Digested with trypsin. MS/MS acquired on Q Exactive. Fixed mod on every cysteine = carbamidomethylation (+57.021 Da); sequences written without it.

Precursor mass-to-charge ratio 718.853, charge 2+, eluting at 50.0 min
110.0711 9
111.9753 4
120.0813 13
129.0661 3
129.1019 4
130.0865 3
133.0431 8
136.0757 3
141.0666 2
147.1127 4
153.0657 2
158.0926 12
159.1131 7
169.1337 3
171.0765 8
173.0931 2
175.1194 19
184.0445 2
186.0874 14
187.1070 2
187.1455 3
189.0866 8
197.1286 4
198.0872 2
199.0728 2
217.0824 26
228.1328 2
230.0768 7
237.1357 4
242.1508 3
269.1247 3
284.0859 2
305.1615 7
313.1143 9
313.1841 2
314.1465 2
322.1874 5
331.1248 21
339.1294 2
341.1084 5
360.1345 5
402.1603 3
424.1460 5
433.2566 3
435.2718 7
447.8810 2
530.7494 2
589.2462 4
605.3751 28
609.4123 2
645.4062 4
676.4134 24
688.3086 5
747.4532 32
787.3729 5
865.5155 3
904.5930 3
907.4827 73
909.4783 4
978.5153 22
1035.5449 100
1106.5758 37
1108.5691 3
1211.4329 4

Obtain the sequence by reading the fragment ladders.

For precursor m/z 718.853 and charge 2+: neutral mass 1435.691 Da.

y series, read from the C-terminus, starting from water plus a proton (19.018):
y1 175.1194: +156.1016 = R
y2 322.1874: +147.0680 = F
y3 435.2718: +113.0844 = L/I
y5 605.3751: +170.1033 = a gap consistent with A + V, or G + L/I
y6 676.4134: +71.0383 = A
y7 747.4532: +71.0398 = A
y8 907.4827: +160.0295 = C(+57.02)
y9 978.5153: +71.0326 = A
y10 1035.5449: +57.0296 = G
y11 1106.5758: +71.0309 = A
What is left from the last y ion to MH+: 330.12 = unidentified residues

b series | from N-terminus | start H+ (1.007):
b2 217.0824: +216.0751 = a gap consistent with D + T, or E + S
b3 331.1248: +114.0424 = N
b4 402.1603: +71.0355 = A

Result: <216.0751>NAGACAA<170.1033>LFR, incomplete where a mass is shown. L = Leu or Ile.

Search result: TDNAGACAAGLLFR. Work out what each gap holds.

216.0751 Da is TD, whose residues add up to 216.075.
170.1033 Da is GL, whose residues add up to 170.106.
Its calculated mass is 1435.688 Da, and the precursor gives 1435.691.

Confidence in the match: 99%
Peak labels:
1035.5449,y10+
907.4827,y8+
1106.5758,y11+
747.4532,y7+
605.3751,y5+
217.0824,b2+
676.4134,y6+
978.5153,y9+
331.1248,b3+
175.1194,y1+
186.0874,int(NA)
120.0813,immonium F
158.0926,y1-NH3+
313.1143,b3-H2O+
133.0431,immonium C(cam)
189.0866,a2+
230.0768,int(DN)
305.1615,y2-NH3+
435.2718,y3+
360.1345,int(AGAC)
322.1874,y2+
402.1603,b4+
129.0661,int(AG)
242.1508,int(AGL)
199.0728,b2-H2O+
314.1465,int(NAGA)